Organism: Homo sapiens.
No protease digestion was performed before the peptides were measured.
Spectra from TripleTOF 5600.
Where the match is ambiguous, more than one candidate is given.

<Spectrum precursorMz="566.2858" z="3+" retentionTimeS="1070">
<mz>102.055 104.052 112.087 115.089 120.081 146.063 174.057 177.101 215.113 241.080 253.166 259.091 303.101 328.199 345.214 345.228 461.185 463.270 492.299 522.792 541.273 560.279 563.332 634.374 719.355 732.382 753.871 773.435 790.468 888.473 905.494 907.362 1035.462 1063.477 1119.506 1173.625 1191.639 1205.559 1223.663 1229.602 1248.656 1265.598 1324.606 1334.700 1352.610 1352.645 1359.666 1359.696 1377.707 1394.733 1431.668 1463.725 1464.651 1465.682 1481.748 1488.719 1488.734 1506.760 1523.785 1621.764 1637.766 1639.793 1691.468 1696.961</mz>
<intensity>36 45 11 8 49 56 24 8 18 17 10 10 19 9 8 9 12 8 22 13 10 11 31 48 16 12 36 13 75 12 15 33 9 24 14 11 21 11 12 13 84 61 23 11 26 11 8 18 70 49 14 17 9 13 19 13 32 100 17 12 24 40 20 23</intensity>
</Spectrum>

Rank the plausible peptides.
(+42.01)-MEEGFRDRAAFIRG (confidence 0.99)

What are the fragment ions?
y3 (345.228) | y4 (492.299) | y5 (563.332) | y6 (634.374) | y7 (790.468) | y8 (905.494) | y12 (1394.733) | y13 (1523.785) | b1 (174.057) | b2 (303.101) | b7 (907.362) | b8 (1063.477) | b10 (1205.559) | b11 (1352.610) | b12 (1465.682) | b13 (1621.764) | y2-NH3 (215.113) | y3-NH3 (328.199) | y7-NH3 (773.435) | y8-NH3 (888.473) | y9-NH3^2 (522.792) | y10-NH3 (1191.639) | y11-NH3 (1248.656) | y12-NH3 (1377.707) | y13-NH3 (1506.760) | y13-NH3^2 (753.871) | a1 (146.063) | a8 (1035.462) | a11 (1324.606) | precursor-H2O^3 (560.279) | internal EE-H2O (241.080) | internal EE (259.091) | imm(E) (102.055) | imm(M) (104.052) | imm(R-NH3) (112.087) | imm(F) (120.081)